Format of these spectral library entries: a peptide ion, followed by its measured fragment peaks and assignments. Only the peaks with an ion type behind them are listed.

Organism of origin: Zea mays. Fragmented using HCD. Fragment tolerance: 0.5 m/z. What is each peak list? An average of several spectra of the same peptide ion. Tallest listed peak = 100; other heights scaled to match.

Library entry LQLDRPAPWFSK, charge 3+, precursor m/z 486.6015
120.2 | 17 (immonium F)
129.0 | 32 (y1-H2O)
147.1 | 28 (y1)
159.1 | 10 (immonium W)
216.2 | 12 (y2-H2O)
217.2 | 15 (y2-NH3)
225.2 | 16 (b2-NH3)
234.2 | 42 (y2)
242.2 | 17 (b2)
284.2 | 13 (y4^2)
381.2 | 26 (y3)
494.7 | 24 (y8^2)
552.5 | 16 (y9^2)
609.0 | 100 (y10^2)
664.5 | 88 (y5)
665.4 | 14 (y5 iso1)
672.8 | 34 (y11^2)
832.5 | 11 (y7)
Estimated confidence: 0.99

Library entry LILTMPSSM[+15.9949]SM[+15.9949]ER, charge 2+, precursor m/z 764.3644
157.1 | 4 (y1-H2O)
175.2 | 5 (y1)
199.3 | 51 (a2)
227.2 | 50 (b2)
340.3 | 10 (b3)
413.4 | 4 (a4)
423.4 | 27 (b4-H2O)
441.3 | 26 (b4)
442.3 | 5 (b4 iso1)
478.7 | 29 (y8^2)
544.4 | 10 (a5 or y9^2)
554.5 | 6 (b5-H2O)
772.5 | 5 (y6)
859.5 | 7 (y7)
956.5 | 100 (y8)
957.4 | 33 (y8 iso1)
1060.5 | 11 (b10-NH3)
1061.6 | 4 (b10-NH3 iso1)
1087.5 | 16 (y9)
1088.5 | 5 (y9 iso1)
1188.6 | 16 (y10)
1189.5 | 7 (y10 iso1)
1301.7 | 8 (y11)
1302.7 | 4 (y11 iso1)
Estimated confidence: 0.99

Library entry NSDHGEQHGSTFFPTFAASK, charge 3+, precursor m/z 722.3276
234.2 | 100 (y2)
300.2 | 18 (b3-NH3)
305.2 | 43 (y3)
361.3 | 26 (y7^2)
426.3 | 22 (a4)
454.3 | 36 (b4)
505.4 | 16 (y5-H2O)
516.5 | 53 (b10-H2O^2)
523.3 | 42 (y5)
525.4 | 39 (b10^2)
548.4 | 64 (b15^3)
575.7 | 52 (b11^2)
624.5 | 39 (y6)
649.5 | 43 (b12^2)
751.4 | 29 (b7-NH3)
768.4 | 65 (b7)
769.4 | 29 (b7 iso1)
868.5 | 93 (y8)
869.6 | 36 (y8 iso1)
905.5 | 23 (b8)
1015.6 | 49 (y9)
1016.6 | 25 (y9 iso1)
1116.6 | 40 (y10)
1203.7 | 30 (y11)
1260.7 | 54 (y12)
1261.7 | 26 (y12 iso1)
Estimated confidence: 0.99